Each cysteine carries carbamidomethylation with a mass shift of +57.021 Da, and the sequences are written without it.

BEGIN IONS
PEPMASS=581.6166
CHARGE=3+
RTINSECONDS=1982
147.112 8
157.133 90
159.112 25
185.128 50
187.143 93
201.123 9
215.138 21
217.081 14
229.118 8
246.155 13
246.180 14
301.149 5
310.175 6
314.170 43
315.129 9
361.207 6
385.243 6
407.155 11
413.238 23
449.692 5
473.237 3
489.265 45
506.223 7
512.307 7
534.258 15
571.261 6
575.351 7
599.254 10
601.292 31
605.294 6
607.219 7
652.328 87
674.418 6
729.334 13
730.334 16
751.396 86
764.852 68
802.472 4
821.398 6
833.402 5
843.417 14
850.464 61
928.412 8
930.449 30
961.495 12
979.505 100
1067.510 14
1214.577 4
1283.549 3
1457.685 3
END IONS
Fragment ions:
246.155  y(2)
601.292  y(5)
301.149  y(5)++
730.334  y(6)
843.417  y(7)
930.449  y(8)
1067.510  y(9)
534.258  y(9)++
1214.577  y(10)
729.334  y(12)++
764.852  y(13)++
821.398  y(14)++
215.138  b(2)
187.143  a(2)
315.129  int(ANE)
What it could be:
1. TLANEFHSIEPEEAR - 0.99
PTMs: none
Formula: C75H115N21O27
Calculated monoisotopic mass: 1741.8271 Da
Precursor error: +0.5 ppm
Share of listed intensity explained: 31%
Bond coverage: 10 of 14
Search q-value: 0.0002
Probable second peptide in the scan: AIEVVYGADVK, 2+, precursor 582.32. Ions: y(1) 147.112, b(2) 185.128, y(2) 246.180, b(3) 314.170, y(3) 361.207, b(4) 413.238, y(5) 489.265, b(5) 512.307, y(6) 652.328, y(7) 751.396, y(8) 850.464, y(9) 979.505

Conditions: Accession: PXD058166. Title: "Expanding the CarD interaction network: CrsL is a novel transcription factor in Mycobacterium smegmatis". Source species: Mycolicibacterium smegmatis. Sample details: material: cells; genotype: wild type (untagged); time: stationary phase (24 h); medium: Middlebrook 7H9 with 0.2% glycerol and 0.05% Tween 80; extract: anti-FLAG immunoprecipitation eluate. Digestion protease: trypsin. Acquisition: HCD on Orbitrap Fusion Lumos.